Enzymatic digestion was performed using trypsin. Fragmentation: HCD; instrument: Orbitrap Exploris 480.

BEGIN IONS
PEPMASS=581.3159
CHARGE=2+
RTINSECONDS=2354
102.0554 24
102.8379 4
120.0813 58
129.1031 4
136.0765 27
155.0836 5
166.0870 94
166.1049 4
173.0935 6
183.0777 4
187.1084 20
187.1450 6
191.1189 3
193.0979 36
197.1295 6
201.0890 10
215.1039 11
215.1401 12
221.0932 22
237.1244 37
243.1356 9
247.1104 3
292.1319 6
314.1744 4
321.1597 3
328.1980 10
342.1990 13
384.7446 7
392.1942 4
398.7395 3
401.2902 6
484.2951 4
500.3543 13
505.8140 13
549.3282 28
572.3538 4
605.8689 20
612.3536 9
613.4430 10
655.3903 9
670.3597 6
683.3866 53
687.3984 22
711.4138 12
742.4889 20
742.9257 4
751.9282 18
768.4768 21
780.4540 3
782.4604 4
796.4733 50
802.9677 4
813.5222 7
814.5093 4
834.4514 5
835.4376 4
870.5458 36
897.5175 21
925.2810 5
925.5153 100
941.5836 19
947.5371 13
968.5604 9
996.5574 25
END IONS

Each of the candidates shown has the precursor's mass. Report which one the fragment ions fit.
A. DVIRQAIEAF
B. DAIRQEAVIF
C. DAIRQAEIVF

Candidate A.

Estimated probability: 90%
Annotation: b8 (925.5153), y1 (166.0870), Imm-F (120.0813), b6 (683.3866), b7 (796.4733), y2 (237.1244), b9 (996.5574), Imm-E (102.0554), a7 (768.4768), a8 (897.5175), a2 (187.1084), y8 (947.5371), b6 2+ (342.1990), int IE-CO (215.1401), b2 (215.1039), int EA (201.0890), int IE (243.1356), b5 (612.3536), a9 (968.5604), a6 (655.3903), int EA-CO (173.0935), y7 (834.4514), int AIE (314.1744), b4 (484.2951), int EA-H2O (183.0777), b7 2+ (398.7395)